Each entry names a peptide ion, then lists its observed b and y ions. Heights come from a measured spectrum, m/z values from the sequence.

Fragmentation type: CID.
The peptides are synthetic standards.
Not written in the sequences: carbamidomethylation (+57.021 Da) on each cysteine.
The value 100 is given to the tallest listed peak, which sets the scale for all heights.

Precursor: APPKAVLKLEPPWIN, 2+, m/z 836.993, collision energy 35
246.145,1 [y2]; 266.150,1 [b3]; 339.221,1 [b7^2+]; 394.245,2 [b4]; 432.224,1 [y3];
465.282,3 [b5]; 498.779,1 [y8^2+]; 524.332,1 [b10^2+]; 529.277,3 [y4]; 555.321,1 [y9^2+];
564.350,5 [b6]; 572.858,1 [b11^2+]; 621.384,1 [b12^2+]; 626.330,94 [y5]; 640.374,1 [y11^2+];
677.434,12 [b7]; 704.422,4 [y12^2+]; 714.424,27 [b13^2+]; 752.948,7 [y13^2+]; 755.372,5 [y6];
770.966,89 [b14^2+]; 801.474,12 [y14^2+]; 805.529,9 [b8]; 868.456,3 [y7]; 918.614,12 [b9];
996.551,8 [y8]; 1047.656,100 [b10]; 1109.635,8 [y9]; 1144.709,4 [b11]; 1208.704,5 [y10];
1241.762,1 [b12]; 1279.741,7 [y11]; 1407.836,2 [y12]; 1427.841,2 [b13]; 1504.889,6 [y13];
1540.925,1 [b14]

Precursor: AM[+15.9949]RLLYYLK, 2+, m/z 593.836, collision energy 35
219.080,1 [b2]; 260.197,23 [y2]; 301.178,1 [b5^2+]; 375.181,6 [b3]; 382.710,4 [b6^2+];
423.260,24 [y3]; 464.241,16 [b7^2+]; 488.265,9 [b4]; 520.784,10 [b8^2+]; 558.318,7 [y8^2+];
586.324,30 [y4]; 601.349,11 [b5]; 699.408,8 [y5]; 764.412,48 [b6]; 812.492,12 [y6];
927.476,76 [b7]; 968.593,2 [y7]; 1040.560,100 [b8]; 1115.628,1 [y8]

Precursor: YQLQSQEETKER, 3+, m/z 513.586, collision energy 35
152.584,1 [y2^2+]; 175.119,2 [y1]; 267.156,4 [y4^2+]; 292.129,100 [b2]; 304.162,2 [y2];
331.677,2 [y5^2+]; 396.198,3 [y6^2+]; 405.213,18 [b3]; 432.257,2 [y3]; 460.228,5 [y7^2+];
503.744,38 [y8^2+]; 533.272,9 [b4]; 533.304,9 [y4]; 567.773,51 [y9^2+]; 618.299,1 [b10^2+];
620.304,1 [b5]; 662.347,3 [y5]; 682.820,2 [b11^2+]; 688.344,44 [y11^2+]; 748.362,1 [b6];
791.389,3 [y6]; 877.405,1 [b7]; 919.448,1 [y7]; 1006.448,6 [b8]; 1006.480,6 [y8];
1107.495,1 [b9]; 1134.539,1 [y9]